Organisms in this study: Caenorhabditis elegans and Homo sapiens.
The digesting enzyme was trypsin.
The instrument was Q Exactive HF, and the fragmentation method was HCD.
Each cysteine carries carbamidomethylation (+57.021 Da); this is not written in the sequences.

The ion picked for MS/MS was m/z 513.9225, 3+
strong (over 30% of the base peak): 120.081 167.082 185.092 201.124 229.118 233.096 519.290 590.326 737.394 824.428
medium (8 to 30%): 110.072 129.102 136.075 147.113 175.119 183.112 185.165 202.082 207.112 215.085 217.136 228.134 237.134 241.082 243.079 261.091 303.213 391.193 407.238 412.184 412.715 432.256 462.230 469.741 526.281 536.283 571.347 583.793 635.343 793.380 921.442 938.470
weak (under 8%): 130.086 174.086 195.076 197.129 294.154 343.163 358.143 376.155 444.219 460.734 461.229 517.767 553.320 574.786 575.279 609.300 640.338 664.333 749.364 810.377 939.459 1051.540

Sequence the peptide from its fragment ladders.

Precursor: m/z 513.9225; charge: 3+; neutral mass: 1538.746 Da.

The y series is read from the C-terminus and starts from water plus a proton (19.018):
y1 147.113: +128.095 = K
y2 303.213: +156.100 = R
y3 432.256: +129.043 = E
y4 519.290: +87.034 = S
y5 590.326: +71.036 = A
y6 737.394: +147.068 = F
y7 824.428: +87.034 = S
y8 938.470: +114.042 = N
How far from the last y ion to MH+? 601.28 = an unassigned stretch

The steps fix {601.28}NSFASERK, where a mass stands for residues that they leave open.

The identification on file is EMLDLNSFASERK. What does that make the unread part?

601.28 = EMLDL (calculated 601.278)
Peptide mass: 1538.740 Da (calculated).

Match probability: 0.99
Ion assignments:
y1 147.113
y2 303.213
y3 432.256
y4 519.290
y5 590.326
y6 737.394
y7 824.428
y7^2 412.715
y8 938.470
y8^2 469.741
y9^2 526.281
y10^2 583.793
y11^2 640.338
b2 261.091
y1-H2O 129.102
y1-NH3 130.086
y8-NH3 921.442
y8-H2O^2 460.734
y8-NH3^2 461.229
y9-NH3^2 517.767
y10-H2O^2 574.786
y10-NH3^2 575.279
b2-H2O 243.079
a2 233.096
internal NS-CO 174.086
internal LD-CO 201.124
internal NS 202.082
internal LN 228.134
internal LD 229.118
internal DLN 343.163
internal ASER 444.219
Imm-F 120.081
Looks chimeric with: VHGLEQEIEVM(ox)LK/3 at m/z 514.28, with b2 237.134, b3 294.154, b4 407.238, b5 536.283, y5 635.343, b7 793.380